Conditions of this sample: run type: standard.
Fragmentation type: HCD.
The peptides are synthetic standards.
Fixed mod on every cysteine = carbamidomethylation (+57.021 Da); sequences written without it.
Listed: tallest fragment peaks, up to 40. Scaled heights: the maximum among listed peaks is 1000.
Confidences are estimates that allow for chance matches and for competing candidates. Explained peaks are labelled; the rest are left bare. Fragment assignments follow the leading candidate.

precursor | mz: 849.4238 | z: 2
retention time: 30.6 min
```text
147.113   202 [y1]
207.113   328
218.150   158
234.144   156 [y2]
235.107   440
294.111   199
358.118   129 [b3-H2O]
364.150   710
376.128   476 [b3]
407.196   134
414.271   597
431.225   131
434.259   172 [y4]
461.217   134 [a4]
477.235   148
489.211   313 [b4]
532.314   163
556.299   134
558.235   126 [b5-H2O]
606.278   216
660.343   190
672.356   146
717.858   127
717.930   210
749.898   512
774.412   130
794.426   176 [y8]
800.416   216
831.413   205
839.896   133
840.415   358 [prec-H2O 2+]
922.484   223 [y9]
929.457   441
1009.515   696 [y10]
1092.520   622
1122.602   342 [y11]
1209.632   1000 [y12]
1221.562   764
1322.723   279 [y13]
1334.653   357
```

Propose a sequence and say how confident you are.
CSQISLSQSTTASLSK
Confidence: very high